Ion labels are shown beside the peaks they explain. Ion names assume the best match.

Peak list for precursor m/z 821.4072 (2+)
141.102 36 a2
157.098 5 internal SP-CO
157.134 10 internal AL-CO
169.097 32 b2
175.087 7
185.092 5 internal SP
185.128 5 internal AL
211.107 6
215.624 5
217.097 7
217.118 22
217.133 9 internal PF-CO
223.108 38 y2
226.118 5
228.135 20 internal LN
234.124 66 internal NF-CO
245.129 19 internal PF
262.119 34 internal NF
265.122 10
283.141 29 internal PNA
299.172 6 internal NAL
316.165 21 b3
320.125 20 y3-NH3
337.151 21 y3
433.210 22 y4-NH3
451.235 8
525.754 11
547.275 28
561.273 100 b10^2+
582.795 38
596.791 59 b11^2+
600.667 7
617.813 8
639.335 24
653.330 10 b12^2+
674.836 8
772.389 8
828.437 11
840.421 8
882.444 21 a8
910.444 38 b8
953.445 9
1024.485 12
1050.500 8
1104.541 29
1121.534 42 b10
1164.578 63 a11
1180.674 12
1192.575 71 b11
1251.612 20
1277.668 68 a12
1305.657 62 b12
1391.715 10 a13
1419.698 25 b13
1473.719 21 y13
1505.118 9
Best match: APFYTRSSPNALNFG 99%
Elemental formula: C75H108N20O22; Theoretical neutral mass: 1640.7947 Da; Mass error: +3.1 ppm; Explained intensity: 76%; Bonds covered: 7 of 14; Source protein: Endothelin-converting enzyme 1 (Ece1, Q4PZA2); Location: 584-598; Taxon: Mus musculus

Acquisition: Enzyme field: none; sample not digested. Source instrument: Q Exactive.